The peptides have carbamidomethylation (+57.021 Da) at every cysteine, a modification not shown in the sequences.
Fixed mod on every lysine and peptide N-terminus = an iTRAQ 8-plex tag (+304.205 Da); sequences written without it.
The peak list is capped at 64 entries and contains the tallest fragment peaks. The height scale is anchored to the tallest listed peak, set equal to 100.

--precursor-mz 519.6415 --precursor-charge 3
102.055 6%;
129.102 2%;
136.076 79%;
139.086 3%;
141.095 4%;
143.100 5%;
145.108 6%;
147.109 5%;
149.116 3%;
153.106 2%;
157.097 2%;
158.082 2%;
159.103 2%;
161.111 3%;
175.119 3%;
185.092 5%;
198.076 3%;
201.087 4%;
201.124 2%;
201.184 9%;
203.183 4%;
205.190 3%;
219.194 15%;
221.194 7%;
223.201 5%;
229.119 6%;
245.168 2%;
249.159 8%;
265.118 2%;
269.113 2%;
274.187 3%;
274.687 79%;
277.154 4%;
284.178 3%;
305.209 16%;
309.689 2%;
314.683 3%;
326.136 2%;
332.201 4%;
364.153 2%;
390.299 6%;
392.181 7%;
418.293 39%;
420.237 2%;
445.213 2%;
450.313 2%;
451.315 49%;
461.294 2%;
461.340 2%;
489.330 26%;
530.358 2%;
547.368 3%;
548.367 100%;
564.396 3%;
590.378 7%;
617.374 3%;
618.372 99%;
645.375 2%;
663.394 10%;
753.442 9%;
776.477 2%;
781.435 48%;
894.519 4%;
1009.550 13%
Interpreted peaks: 451.315 -> y(1); 548.367 -> y(2); 274.687 -> y(2)++; 663.394 -> y(3); 332.201 -> y(3)++; 776.477 -> y(4); 418.293 -> b(1); 489.330 -> b(2); 618.372 -> b(3); 781.435 -> b(4); 894.519 -> b(5); 1009.550 -> b(6); 530.358 -> y(2)-H2O; 390.299 -> a(1); 461.340 -> a(2); 590.378 -> a(3); 753.442 -> a(4); 201.087 -> int. AE; 201.124 -> int. LD-CO; 229.119 -> int. LD; 249.159 -> int. YL-CO; 277.154 -> int. YL; 392.181 -> int. YLD; 102.055 -> imm(E); 136.076 -> imm(Y); 305.209 -> whole tag
Candidate: IAEYLDPK (confidence 0.99)
Modifications: only the fixed ones
Theoretical neutral mass: 1555.9071 Da
Error: -2.9 ppm
Matched intensity: 83%
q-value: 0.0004
Taxon: Phaeodactylum tricornutum
Measured neutral mass: 1555.903 Da

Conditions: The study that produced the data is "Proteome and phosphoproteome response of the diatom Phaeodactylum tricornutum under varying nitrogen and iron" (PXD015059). Sample from Phaeodactylum tricornutum. Experimental condition: material: cells. Cleavage enzyme: trypsin. Data acquired on LTQ Orbitrap Velos.